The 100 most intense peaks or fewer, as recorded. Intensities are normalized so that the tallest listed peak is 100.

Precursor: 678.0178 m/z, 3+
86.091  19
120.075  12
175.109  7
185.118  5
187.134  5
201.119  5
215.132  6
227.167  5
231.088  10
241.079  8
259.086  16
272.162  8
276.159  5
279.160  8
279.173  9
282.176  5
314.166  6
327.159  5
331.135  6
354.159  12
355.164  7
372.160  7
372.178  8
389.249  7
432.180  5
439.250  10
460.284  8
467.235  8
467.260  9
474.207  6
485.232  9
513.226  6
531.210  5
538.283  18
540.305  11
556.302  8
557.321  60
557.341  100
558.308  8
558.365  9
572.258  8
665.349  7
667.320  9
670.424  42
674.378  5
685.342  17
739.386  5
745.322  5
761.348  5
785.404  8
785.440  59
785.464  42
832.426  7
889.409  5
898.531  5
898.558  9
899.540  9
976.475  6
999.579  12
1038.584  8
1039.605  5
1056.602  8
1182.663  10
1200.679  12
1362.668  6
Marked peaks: 557.34 y5; 785.44 y7; 670.42 y6; 538.28 b5-H2O; 685.34 b6; 1200.68 y12; 999.58 y9; 540.31 y5-NH3; 1182.66 y12-H2O; 667.32 b6-H2O; 279.17 y5^2; 1056.60 y10; 272.16 int. GTL; 372.18 b3; 241.08 b2-H2O; 460.28 y4; 556.30 b5; 1038.58 y10-H2O; 389.25 y3; 665.35 y13-H2O^2; 1362.67 b13; 976.48 b9; 898.53 y8; 674.38 y13^2
Putative peptide: EELLAEFGSGTLDLPALTR
Certainty: confident
Could also be: none
Monoisotopic mass: 2031.0524 Da
Bond coverage: 12 of 18
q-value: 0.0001
Species: Homo sapiens
Neutral mass: 2031.032 Da
Stretches of unproven order: E1-L3, L4-A5, G8-S9, L17-R19

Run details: Sample organism: Homo sapiens. Sample details: strain: 201B7 induced pluripotent stem cell line (passage 32); material: cell lysate tryptic digest. Proteolysis: trypsin. Spectra from TripleTOF 5600.